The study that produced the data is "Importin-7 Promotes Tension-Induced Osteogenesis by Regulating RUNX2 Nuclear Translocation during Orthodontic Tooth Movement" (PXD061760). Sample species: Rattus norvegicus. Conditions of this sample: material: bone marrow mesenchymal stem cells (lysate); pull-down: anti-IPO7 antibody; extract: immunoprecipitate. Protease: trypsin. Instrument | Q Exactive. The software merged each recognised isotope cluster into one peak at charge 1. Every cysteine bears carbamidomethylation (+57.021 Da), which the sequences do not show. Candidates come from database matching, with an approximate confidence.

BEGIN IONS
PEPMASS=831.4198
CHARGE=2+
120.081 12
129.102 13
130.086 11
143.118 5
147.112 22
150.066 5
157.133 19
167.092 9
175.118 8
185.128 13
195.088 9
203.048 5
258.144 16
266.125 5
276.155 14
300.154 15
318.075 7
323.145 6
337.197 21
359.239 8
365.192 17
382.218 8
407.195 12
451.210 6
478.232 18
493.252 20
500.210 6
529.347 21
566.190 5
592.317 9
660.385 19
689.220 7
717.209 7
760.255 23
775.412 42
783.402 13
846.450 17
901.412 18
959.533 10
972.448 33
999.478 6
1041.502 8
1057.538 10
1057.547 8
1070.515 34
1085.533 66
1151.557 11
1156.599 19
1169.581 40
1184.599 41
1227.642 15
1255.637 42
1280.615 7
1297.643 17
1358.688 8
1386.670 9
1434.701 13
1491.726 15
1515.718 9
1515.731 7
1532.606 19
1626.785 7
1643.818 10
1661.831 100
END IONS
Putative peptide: GLGHQVATDALVAMEK, carrying a sodium ion in place of a proton (+21.982 Da) at an undetermined site
Certainty: 90%
Protein match: RNA-splicing ligase RtcB homolog (Rtcb, Q6AYT3)
Protein positions: 264-279
Identified fragments: 129.102 (y1-H2O) | 130.086 (y1-NH3) | 143.118 (a2) | 147.112 (y1) | 157.133 (AL-CO internal) | 167.092 (GH-CO internal) | 185.128 (AL internal) | 195.088 (GH internal) | 258.144 (y2-H2O) | 266.125 (HQ internal) | 276.155 (y2) | 323.145 (GHQ internal) | 337.197 (a4) | 365.192 (b4) | 407.195 (y3) | 451.210 (b9^2) | 478.232 (y4) | 493.252 (b5) | 592.317 (b6) | 901.412 (b9) | 972.448 (b10) | 999.478 (y9) | 1057.538 (a11) | 1070.515 (y10) | 1085.533 (b11) | 1156.599 (a12) | 1169.581 (y11) | 1184.599 (b12) | 1227.642 (a13) | 1255.637 (b13) | 1280.615 (y12-NH3) | 1297.643 (y12) | 1358.688 (a14) | 1386.670 (b14) | 1434.701 (y13) | 1491.726 (y14) | 1515.718 (b15) | 1661.831 (parent)